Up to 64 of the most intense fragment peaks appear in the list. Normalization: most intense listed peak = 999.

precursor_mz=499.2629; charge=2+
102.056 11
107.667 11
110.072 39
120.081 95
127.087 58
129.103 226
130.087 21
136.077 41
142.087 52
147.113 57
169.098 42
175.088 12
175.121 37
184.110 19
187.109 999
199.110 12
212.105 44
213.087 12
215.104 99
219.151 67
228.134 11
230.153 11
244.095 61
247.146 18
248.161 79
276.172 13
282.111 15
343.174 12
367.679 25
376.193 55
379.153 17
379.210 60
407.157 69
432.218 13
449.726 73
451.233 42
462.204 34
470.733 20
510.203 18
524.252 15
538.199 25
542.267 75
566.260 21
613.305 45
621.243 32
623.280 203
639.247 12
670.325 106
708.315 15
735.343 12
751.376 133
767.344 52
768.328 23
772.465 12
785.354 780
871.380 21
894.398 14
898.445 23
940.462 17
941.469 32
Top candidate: VFKGDFER
Assignment confidence: firm
Theoretical neutral mass: 996.5029 Da | Mass error: +8.4 ppm | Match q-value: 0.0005 | From protein: DNA gyrase subunit B (gyrB, A0A4V0YQB4) | Order not shown by the fragments: F6-E7
Interpreted peaks: 175.12 y1+ | 451.23 y3+ | 566.26 y4+ | 623.28 y5+ | 751.38 y6+ | 376.19 y6++ | 898.45 y7+ | 449.73 y7++ | 247.15 b2+ | 367.68 y6-NH3++ | 219.15 a2+ | 102.06 immonium E | 120.08 immonium F
Likely also present: DVDGAYMTK (2+, m/z 500.23): 147.11 y1+ | 215.10 b2+ | 248.16 y2+ | 542.27 y4+ | 613.31 y5+ | 670.33 y6+ | 785.35 y7+

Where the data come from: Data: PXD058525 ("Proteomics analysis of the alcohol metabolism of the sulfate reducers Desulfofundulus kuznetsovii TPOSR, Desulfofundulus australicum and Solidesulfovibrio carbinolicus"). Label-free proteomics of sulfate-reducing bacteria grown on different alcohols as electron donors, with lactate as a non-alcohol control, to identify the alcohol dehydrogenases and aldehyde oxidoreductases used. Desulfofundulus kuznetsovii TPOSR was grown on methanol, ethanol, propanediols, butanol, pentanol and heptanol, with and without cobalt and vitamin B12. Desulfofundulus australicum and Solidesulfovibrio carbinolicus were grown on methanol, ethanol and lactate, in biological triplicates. Sample conditions: material: cells; genotype: wild type; treatment: electron donor: methanol; dose: 20 mM; medium: sulfate basal medium with cobalt and vitamin B12; time: mid-exponential phase. Digestion was done with trypsin. Fragmentation by HCD; spectra measured on Orbitrap Exploris 480.